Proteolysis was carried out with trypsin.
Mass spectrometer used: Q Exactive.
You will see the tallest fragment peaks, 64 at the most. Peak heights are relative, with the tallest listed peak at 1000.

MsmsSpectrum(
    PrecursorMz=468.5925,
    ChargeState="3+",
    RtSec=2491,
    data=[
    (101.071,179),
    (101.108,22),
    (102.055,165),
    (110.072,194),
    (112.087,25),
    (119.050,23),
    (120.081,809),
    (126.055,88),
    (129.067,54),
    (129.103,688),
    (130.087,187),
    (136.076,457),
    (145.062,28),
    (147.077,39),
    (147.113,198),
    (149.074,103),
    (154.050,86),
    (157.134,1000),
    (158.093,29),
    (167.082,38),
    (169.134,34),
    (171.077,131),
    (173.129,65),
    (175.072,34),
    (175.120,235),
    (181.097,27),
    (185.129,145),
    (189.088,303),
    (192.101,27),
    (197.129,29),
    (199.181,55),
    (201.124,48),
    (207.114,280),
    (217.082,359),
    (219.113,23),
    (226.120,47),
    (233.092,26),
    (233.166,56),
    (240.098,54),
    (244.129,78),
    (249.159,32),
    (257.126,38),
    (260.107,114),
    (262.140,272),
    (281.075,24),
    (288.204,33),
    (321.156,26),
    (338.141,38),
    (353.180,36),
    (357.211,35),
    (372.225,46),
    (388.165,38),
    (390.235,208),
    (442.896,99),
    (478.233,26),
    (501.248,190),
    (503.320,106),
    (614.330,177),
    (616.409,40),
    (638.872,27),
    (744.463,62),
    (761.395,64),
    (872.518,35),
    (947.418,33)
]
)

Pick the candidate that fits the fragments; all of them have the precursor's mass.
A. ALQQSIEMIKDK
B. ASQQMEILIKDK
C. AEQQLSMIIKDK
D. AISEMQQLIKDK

D
Count of matched b and y ions: 5 for A, 5 for B, 5 for C and 8 for D.

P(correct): 99%
Annotation:
ion	m/z
y1	147.113
y2	262.140
y3	390.235
y4	503.320
y5	616.409
y6	744.463
y7	872.518
b2	185.129
y1-H2O	129.103
y1-NH3	130.087
y2-H2O	244.129
y3-H2O	372.225
a2	157.134
int IKD	357.211
int MQQ	388.165
int MQQL	501.248
immonium Q	101.071
immonium K	101.108
immonium E	102.055